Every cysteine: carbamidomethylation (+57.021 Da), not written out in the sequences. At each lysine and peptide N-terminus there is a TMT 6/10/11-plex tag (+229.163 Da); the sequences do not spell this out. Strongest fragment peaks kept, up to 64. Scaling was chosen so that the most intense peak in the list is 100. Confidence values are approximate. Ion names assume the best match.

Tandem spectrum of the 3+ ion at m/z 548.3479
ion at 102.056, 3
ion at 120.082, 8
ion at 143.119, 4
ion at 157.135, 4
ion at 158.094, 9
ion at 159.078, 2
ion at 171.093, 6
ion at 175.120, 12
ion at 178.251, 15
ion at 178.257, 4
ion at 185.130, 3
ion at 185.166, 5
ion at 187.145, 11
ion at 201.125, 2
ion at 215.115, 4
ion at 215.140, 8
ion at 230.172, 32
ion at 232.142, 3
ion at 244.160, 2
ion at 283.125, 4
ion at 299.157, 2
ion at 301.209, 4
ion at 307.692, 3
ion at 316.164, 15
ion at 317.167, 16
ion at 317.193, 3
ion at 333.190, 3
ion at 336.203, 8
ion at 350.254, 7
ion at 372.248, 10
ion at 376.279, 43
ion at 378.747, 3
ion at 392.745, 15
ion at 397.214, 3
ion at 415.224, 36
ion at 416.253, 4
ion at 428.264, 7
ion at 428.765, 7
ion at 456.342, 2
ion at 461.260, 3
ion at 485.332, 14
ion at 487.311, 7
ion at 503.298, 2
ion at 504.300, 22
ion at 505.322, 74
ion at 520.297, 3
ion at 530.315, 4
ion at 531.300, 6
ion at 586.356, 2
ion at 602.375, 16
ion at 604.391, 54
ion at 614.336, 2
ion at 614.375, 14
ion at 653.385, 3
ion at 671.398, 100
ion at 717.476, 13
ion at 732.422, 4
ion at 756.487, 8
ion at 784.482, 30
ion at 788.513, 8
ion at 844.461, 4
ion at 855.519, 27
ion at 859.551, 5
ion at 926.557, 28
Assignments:
376.279 y1
505.322 y2
604.391 y3
717.476 y4
788.513 y5
859.551 y6
301.209 b1
372.248 b2
485.332 b3
614.375 b4
671.398 b5
784.482 b6
855.519 b7
926.557 b8
487.311 y2-H2O
244.160 y2-H2O^2+
653.385 b5-H2O
756.487 a6
157.135 int AL-CO
185.130 int AL
102.056 immonium E
230.172 whole tag
Leading candidate: AALEGIAAIVEK
Conf.: 99%
Close rivals: n/a
PTMs: only the fixed ones; Calculated mass: 1642.0071 Da; Matched intensity: 62%; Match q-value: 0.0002; Protein match: YviE (Dhaf_4193, B8FTV8); Residues: 79-90; Organism: Desulfitobacterium hafniense; Residues whose order the peaks leave open: none

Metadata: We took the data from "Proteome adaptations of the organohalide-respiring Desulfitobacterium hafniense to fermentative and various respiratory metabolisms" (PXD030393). Organism of origin: Desulfitobacterium hafniense DCB-2. Experimental condition: strain: DCB-2; material: cells; extract: OFF-Gel peptide fraction; fraction: 02. The enzyme used for digestion was trypsin. MS/MS on Orbitrap Fusion Lumos, fragmentation by HCD.